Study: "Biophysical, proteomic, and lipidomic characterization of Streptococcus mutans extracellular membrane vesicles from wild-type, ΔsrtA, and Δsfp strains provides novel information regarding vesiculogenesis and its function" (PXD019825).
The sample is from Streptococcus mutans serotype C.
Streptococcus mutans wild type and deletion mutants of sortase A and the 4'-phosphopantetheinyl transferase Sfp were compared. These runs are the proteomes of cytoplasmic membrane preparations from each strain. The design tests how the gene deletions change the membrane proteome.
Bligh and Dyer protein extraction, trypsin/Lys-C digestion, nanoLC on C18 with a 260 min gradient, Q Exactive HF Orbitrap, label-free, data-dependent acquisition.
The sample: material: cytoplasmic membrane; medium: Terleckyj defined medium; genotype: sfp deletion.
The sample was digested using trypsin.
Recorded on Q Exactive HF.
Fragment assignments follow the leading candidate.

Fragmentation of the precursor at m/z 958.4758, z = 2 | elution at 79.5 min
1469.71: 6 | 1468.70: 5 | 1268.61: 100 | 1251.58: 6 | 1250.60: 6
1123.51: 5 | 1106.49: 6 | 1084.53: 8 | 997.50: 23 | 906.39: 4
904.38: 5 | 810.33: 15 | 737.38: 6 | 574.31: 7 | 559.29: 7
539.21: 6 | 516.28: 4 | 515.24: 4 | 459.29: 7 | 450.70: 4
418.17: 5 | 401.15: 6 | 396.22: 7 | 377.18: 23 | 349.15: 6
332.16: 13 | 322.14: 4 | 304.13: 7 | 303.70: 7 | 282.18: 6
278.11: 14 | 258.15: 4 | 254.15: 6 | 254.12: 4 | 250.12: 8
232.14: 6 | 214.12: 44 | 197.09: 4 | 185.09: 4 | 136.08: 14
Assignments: y11 = 1268.61; b2 = 214.12; b3 = 377.18; y8 = 997.50; internal-NY = 278.11; immonium Y = 136.08; y9 = 1084.53; internal-NY-CO = 250.12; y5 = 574.31; y4 = 459.29; internal-YAS-H2O = 304.13; internal-PYYD = 539.21; y11-H2O = 1250.60; y11-NH3 = 1251.58; internal-NYA = 349.15; y6 = 737.38; internal-YAS = 322.14; y2-NH3 = 258.15; b2-NH3 = 197.09; internal-PS = 185.09
Top candidate: VNYASLPSSPYYDLAQK, probability 0.99
PTMs: none
Elemental formula: C88H130N20O28
Calculated mass: 1914.9363 Da
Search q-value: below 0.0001
Protein: O-acetylhomoserine aminocarboxypropyltransferase/cysteine synthase (IGS65_002430, A0AAX1K3H3)
Protein positions: 317-333
Protein's organism: Streptococcus mutans
Neutral mass: 1914.937 Da
Stretches of unproven order: V1-N2, A4-L6, P7-S8, P10-Y11, L14-K17